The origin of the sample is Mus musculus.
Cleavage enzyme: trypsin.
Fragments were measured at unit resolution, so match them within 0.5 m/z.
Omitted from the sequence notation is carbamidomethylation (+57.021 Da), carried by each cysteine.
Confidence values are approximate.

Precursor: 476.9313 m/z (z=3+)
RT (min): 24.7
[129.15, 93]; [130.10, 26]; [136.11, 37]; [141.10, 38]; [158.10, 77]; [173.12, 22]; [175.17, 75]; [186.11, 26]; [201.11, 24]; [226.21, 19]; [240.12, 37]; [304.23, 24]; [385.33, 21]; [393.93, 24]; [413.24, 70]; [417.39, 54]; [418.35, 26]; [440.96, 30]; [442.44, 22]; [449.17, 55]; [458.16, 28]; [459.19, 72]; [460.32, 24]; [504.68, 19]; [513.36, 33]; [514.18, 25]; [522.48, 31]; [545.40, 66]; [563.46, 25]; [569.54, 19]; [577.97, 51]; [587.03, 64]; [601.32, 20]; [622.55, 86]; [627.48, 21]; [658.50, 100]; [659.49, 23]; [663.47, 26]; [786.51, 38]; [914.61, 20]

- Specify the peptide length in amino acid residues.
  Length: 12 residues.

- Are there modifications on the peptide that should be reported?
  None.

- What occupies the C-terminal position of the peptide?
  Arginine (R).

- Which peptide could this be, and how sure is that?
  NAAEEQKLKLER
Match confidence: confident
Other candidates: none found

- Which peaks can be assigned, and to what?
  y5+ 658.50
y10++ 622.55
a2+ 158.10
y1+ 175.17
y4+ 545.40
y9++ 587.03
y3+ 417.39
y6+ 786.51
b3-NH3+ 240.12
y8++ 522.48
y7++ 458.16
b2+ 186.11
b10++ 563.46
y2+ 304.23
y6++ 393.93
y5+ isotope 659.49
y7+ 914.61

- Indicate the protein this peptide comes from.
  PRKR-interacting protein 1 (Prkrip1, Q9CWV6), residues 26 to 37.

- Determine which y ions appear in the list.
  y1, y2, y3, y4, y5, y6, y7, y8, y9 and y10.